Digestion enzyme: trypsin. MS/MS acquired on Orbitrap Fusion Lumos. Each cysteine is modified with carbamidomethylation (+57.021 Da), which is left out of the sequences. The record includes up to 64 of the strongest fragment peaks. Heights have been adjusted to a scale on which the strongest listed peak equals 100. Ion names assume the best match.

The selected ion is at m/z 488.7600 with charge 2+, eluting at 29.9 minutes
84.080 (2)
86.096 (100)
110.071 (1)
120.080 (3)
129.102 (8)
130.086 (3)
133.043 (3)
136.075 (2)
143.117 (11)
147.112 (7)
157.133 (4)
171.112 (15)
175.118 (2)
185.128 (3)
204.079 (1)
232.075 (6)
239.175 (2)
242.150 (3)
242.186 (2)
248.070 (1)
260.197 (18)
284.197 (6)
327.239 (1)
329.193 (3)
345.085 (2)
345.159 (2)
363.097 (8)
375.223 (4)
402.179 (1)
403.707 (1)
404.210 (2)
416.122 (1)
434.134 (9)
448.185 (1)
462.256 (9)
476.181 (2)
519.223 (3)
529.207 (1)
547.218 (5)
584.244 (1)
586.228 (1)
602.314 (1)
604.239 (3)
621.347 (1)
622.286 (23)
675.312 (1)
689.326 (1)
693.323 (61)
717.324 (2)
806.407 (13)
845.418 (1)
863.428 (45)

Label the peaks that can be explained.
147.112 [y1 +K], 260.197 [y2 +L], 375.223 [y3 +D], 462.256 [y4 +S], 622.286 [y5 +C], 693.323 [y6 +A], 806.407 [y7 +I], 403.707 [y7++], 863.428 [y8 +G], 171.112 [b2 +LG], 284.197 [b3 +I], 717.324 [b7], 129.102 [y1-H2O], 130.086 [y1-NH3], 242.186 [y2-H2O], 675.312 [y6-H2O], 845.418 [y8-H2O], 143.117 [a2], 689.326 [a7], 157.133 [IA-CO internal], 185.128 [IA internal], 204.079 [AC-CO internal], 232.075 [AC internal], 242.150 [GIA internal], 248.070 [CS internal], 345.085 [CSD-H2O internal], 345.159 [IAC internal], 363.097 [CSD internal], 402.179 [GIAC internal], 434.134 [ACSD internal], 476.181 [CSDL internal], 84.080 [Imm-K-NH3], 86.096 [Imm-L/I], 133.043 [Imm-C(cam)]

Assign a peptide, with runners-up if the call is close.
LGIACSDLK
Confidence: 0.99

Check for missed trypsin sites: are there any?
There are none.

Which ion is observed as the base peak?
m/z 86.096 represents Imm-L/I, namely the immonium ion of leucine or isoleucine.

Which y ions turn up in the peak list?
y1, y2, y3, y4, y5, y6, y7 and y8.